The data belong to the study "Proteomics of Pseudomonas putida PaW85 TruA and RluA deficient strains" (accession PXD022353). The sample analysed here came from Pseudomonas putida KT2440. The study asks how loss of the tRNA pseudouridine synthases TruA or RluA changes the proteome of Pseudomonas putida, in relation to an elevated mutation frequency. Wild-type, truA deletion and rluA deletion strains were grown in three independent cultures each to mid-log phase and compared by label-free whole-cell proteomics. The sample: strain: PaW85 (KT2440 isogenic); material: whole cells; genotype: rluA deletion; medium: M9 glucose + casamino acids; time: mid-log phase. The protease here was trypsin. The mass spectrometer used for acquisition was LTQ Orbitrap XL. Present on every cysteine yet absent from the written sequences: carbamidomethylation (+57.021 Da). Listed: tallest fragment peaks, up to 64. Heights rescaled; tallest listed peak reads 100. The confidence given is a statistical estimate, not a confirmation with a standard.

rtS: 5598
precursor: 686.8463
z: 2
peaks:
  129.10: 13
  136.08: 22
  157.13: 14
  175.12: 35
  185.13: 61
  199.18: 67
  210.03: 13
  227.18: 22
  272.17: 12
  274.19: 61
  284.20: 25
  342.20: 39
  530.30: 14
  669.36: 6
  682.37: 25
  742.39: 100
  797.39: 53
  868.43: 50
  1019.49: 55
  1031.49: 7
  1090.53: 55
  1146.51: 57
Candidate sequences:
* ILDYAN[+0.9840]GVHDVR - 0.99
Precursor mass error: -0.2 ppm; Matched intensity: 54%; Cleavages seen: 7 of 11; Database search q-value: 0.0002; Observed mass: 1371.678 Da
Fragment assignments:
immonium Y	136.08
y1	175.12
a2	199.18
b2	227.18
y2	274.19
b3	342.20
y6	682.37
y7	797.39
y8	868.43
y9	1031.49
y10	1146.51